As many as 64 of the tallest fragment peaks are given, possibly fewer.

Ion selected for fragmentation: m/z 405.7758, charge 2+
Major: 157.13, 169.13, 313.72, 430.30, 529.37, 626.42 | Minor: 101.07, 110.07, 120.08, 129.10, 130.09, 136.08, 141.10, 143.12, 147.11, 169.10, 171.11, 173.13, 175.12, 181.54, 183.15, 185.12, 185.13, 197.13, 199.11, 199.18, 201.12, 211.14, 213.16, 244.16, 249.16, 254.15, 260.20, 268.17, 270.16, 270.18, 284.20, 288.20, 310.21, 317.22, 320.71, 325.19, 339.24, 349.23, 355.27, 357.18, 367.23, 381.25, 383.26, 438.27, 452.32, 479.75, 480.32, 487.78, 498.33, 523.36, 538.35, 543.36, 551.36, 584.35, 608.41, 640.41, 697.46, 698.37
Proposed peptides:
1. IAPVIGLK - confident, 99%
PTMs: none | Matched intensity: 84% | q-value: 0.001 | Source protein: Ribonuclease P protein subunit p38 (RPP38, P78345) | Taxon: Homo sapiens
Peak annotations: 147.11 -> y1; 260.20 -> y2; 317.22 -> y3; 430.30 -> y4; 529.37 -> y5; 626.42 -> y6; 313.72 -> y6²⁺; 697.46 -> y7; 349.23 -> y7²⁺; 185.13 -> b2; 381.25 -> b4; 551.36 -> b6; 129.10 -> y1-H2O; 130.09 -> y1-NH3; 157.13 -> a2; 523.36 -> a6; 141.10 -> internal AP-CO; 143.12 -> internal IG-CO; 169.10 -> internal AP; 169.13 -> internal PV-CO; 171.11 -> internal IG; 197.13 -> internal PV; 213.16 -> internal VI; 268.17 -> internal APV; 270.18 -> internal VIG; 284.20 -> internal IGL; 310.21 -> internal PVI; 367.23 -> internal PVIG; 383.26 -> internal VIGL; 480.32 -> internal PVIGL

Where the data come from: Species: Homo sapiens. Experimental condition: strain: JVM2; material: nuclear protein extract; genotype: BioID2-SOX11 fusion; treatment: doxycycline 0.1 ug/mL and biotin 50 uM; time: 24 h; extract: streptavidin pull-down of biotinylated proteins. Protein cleavage by trypsin. The instrument in this experiment was Orbitrap Fusion Lumos; ions were fragmented by HCD.